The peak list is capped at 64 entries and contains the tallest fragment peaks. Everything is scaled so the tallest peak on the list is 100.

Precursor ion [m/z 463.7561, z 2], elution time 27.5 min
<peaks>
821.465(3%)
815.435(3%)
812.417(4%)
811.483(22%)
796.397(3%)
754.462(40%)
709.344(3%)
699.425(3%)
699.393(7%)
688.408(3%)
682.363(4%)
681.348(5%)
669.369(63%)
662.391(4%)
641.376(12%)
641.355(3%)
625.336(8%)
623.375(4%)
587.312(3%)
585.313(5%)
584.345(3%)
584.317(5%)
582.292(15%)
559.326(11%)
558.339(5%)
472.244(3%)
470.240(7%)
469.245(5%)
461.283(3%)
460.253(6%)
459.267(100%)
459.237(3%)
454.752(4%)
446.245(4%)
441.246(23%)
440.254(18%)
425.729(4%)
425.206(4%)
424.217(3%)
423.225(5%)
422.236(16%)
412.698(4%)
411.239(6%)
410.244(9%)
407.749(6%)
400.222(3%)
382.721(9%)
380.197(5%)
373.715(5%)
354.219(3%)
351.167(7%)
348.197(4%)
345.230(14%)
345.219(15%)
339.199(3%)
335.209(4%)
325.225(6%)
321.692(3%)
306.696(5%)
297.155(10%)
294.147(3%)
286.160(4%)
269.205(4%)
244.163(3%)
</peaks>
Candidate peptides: {"DGLT[-18.0106]VNVAR": "90%"}
Modifications: dehydration on T4; Monoisotopic mass: 925.4981 Da; Matched intensity: 41%; Backbone bonds with an ion: 6 of 8; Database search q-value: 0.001; Protein: Carboxypeptidase G2 (CCNA_01677, A0A0H3C8N3); Observed mass: 925.498 Da; Stretches of unproven order: V7-R9
Fragment assignments: {"345.230": "y3", "459.267": "y4", "558.339": "y5", "641.376": "y6", "754.462": "y7", "811.483": "y8", "582.292": "b6", "351.167": "b4-H2O", "454.752": "precursor-H2O++", "297.155": "int T[-18.0106]VN", "410.244": "int LT[-18.0106]VN"}

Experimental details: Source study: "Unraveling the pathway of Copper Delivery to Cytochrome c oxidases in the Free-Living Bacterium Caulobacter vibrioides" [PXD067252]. Sample organism: Caulobacter vibrioides NA1000. The sample: strain: NA1000; material: whole cells. Protease for the digest: trypsin. Which instrument? timsTOF Pro.